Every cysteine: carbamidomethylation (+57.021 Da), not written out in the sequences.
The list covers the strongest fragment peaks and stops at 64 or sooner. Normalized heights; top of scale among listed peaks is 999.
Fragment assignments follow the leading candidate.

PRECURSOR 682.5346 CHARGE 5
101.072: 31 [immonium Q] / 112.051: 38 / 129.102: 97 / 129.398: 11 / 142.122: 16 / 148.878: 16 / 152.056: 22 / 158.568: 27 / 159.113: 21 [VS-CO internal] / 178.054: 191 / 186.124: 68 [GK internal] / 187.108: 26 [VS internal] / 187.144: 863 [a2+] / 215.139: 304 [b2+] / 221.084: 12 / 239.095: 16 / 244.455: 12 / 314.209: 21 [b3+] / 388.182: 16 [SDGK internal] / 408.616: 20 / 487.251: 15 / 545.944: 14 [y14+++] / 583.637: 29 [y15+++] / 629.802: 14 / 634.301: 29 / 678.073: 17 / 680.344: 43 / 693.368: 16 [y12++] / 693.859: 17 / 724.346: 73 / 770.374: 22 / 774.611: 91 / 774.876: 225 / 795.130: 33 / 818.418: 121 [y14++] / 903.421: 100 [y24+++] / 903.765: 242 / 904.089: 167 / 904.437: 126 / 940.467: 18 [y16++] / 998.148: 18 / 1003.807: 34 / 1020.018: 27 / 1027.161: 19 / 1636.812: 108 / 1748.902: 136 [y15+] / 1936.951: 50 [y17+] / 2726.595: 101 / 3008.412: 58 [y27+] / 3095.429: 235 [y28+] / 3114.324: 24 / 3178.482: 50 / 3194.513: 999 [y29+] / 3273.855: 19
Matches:
#1 TIVSDGKPQTDNDTGMISYKDANGNKQQINR | fairly high, 90%
Formula: C140H230N44O53S; Monoisotopic mass: 3407.6376 Da; Error: -0.3 ppm; Explained intensity: 61%; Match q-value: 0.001; Source protein: Uncharacterized lipoprotein YgdI (ygdI, P65292); Protein positions: 34-64; Neutral mass: 3407.637 Da; Stretches of unproven order: T1-I2, D5-K7, P8-T14, S18-Y19, K20-R31

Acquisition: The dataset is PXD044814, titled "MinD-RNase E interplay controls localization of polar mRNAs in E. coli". Origin (species): Escherichia coli. Conditions of this sample: strain: chi1488 (minicell-producing); material: minicells (cell poles); extract: anti-GFP pull-down of MS2-GFP-bound RNA, on-bead tryptic digest. The protease here was trypsin. Acquisition was done on Q Exactive Plus. Multiply charged fragments may be listed at their singly charged m/z, since the data were charge-deconvoluted.